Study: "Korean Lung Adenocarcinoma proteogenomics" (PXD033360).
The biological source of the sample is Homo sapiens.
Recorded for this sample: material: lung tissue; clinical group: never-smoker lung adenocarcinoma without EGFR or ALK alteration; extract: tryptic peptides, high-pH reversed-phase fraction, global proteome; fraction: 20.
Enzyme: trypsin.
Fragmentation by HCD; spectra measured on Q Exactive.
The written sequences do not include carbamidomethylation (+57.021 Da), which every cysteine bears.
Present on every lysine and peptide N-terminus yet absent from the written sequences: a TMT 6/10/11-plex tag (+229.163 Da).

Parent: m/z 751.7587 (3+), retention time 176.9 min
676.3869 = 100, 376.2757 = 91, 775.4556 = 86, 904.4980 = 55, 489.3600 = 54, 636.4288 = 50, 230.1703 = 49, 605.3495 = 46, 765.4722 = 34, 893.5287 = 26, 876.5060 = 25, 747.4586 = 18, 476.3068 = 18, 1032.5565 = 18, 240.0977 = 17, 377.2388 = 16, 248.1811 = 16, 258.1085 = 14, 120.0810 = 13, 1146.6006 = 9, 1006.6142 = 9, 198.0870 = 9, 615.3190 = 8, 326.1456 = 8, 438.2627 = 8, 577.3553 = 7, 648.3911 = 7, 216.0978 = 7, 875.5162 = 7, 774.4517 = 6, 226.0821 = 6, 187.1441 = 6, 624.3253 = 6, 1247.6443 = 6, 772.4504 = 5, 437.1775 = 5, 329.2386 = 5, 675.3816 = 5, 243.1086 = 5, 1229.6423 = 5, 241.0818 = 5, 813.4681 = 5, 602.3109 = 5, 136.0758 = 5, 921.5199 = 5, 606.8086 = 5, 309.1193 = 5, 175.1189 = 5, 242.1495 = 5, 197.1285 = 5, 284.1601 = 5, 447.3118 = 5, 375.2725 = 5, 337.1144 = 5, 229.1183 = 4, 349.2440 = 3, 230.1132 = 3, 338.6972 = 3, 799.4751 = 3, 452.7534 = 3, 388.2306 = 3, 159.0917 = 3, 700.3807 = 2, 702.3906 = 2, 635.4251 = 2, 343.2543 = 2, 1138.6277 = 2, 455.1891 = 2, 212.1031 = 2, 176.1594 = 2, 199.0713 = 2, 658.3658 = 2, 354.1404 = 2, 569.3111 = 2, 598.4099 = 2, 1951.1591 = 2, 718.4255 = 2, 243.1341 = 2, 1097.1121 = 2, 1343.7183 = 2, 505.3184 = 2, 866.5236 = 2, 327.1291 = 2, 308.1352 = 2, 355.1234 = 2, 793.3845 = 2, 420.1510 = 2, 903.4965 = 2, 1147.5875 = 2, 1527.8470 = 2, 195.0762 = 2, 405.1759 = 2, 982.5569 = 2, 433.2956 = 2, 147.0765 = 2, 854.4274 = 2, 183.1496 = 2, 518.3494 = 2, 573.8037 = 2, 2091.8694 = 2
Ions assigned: imm(F) (120.08), internal-NT-H2O (198.09), internal-NT (216.10), internal-VE (229.12), internal-EQ-CO (230.11), intact tag (230.17), internal-EQ-H2O (240.10), internal-LQ (242.15), internal-QN (243.11), internal-EQ (258.11), a1 (349.24), y1 (376.28), b1 (377.24), internal-QEF (405.18), y5-H2O++ (438.26), b2 (476.31), y2 (489.36), a3 (577.36), b3 (605.35), y3 (636.43), a4 (648.39), y9++ (675.38), b4 (676.39), y4-H2O (747.46), y4 (765.47), b5 (775.46), y5-H2O (875.52), y5-NH3 (876.51), y5 (893.53), b6 (904.50), y6 (1006.61), b7 (1032.56), b8 (1146.60), b9-H2O (1229.64), b9 (1247.64)
Candidates:
1. FVEAVEQNTLQEFLK [almost certain]
Modified residues: only the fixed ones | Molecular formula: C98[13C]8H167N21[15N]2O30 | Mass error: +3.7 ppm | Cleavages seen: 14 of 14 | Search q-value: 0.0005 | Source protein: SH3 domain-binding glutamic acid-rich-like protein 3 (SH3BGRL3, Q9H299) | Organism: Homo sapiens | Precursor neutral mass: 2252.254 Da | Residues whose order the peaks leave open: none